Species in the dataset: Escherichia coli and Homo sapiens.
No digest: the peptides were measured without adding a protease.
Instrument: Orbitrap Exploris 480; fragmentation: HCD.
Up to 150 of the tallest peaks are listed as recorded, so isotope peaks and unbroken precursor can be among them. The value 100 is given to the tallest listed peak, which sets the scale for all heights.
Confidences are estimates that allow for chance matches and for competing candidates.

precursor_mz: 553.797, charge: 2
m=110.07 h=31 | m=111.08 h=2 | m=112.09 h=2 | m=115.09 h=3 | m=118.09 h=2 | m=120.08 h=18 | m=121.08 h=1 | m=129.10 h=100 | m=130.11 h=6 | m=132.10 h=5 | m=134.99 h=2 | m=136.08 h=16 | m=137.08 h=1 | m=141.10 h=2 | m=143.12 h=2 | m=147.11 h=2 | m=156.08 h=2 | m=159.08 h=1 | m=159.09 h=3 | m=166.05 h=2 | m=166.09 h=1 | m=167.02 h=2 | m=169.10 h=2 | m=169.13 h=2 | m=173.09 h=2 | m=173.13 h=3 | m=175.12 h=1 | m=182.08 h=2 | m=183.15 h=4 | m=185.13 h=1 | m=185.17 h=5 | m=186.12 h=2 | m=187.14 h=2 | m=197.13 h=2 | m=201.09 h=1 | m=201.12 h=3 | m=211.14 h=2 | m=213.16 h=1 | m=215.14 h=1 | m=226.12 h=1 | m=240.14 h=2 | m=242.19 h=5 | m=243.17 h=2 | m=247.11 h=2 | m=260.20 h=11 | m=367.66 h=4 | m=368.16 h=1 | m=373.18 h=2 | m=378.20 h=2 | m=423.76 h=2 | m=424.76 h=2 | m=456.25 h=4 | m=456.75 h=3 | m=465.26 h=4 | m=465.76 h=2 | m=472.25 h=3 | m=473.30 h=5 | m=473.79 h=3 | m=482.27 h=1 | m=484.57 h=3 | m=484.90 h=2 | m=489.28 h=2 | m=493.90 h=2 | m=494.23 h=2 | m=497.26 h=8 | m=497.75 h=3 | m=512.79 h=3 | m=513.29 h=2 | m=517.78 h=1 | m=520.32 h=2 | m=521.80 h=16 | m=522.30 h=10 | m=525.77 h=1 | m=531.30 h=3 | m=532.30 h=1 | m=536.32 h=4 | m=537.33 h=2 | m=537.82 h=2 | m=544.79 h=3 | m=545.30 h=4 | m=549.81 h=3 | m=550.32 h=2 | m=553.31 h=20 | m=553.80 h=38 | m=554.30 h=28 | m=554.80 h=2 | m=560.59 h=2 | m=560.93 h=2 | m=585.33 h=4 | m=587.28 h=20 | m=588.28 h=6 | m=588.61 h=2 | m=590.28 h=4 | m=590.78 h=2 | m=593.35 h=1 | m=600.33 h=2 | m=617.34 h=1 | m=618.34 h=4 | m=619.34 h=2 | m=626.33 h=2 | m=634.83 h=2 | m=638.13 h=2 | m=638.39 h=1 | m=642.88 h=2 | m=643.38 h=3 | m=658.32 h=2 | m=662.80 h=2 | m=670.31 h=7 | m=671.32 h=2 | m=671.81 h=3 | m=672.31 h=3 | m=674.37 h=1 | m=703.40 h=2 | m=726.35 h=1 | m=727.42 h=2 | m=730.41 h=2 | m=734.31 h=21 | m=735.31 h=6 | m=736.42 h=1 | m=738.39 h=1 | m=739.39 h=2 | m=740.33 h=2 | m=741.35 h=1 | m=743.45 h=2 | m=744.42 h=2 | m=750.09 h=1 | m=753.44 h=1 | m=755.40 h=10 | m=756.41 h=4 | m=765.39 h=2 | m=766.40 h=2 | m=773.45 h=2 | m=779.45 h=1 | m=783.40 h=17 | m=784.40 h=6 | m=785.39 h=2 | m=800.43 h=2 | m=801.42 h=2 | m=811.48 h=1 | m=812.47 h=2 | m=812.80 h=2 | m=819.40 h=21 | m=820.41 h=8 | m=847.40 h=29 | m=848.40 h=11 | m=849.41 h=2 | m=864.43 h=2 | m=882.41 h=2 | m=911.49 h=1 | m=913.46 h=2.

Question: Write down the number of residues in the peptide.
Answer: 9 residues in total.

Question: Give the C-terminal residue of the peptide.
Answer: Leucine or isoleucine (L/I).

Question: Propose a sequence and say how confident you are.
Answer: RSEVDM[Oxidation]LKI
Posterior probability: 99%

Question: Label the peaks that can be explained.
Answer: 112.09: immonium R-NH3, 132.10: y1, 242.19: y2-H2O, 243.17: y2-NH3, 260.20: y2, 367.66: b6(2+), 373.18: b3, 472.25: b4, 520.32: y4, 521.80: parent-CH4SO(2+), 522.30: parent-CH4SO(2+) M+1, 544.79: parent-H2O(2+), 545.30: parent-H2O(2+) M+1, 553.80: parent(2+), 554.30: parent(2+) M+1, 554.80: parent(2+) M+2, 587.28: b5, 588.28: b5 M+1, 617.34: y5-H2O, 734.31: b6, 783.40: b7-CH4SO, 784.40: b7-CH4SO M+1, 819.40: a7, 820.41: a7 M+1, 847.40: b7, 848.40: b7 M+1, 911.49: b8-CH4SO

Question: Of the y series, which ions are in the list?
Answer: y1, y2 and y4.

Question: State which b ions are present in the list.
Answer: b3, b4, b5, b6 and b7.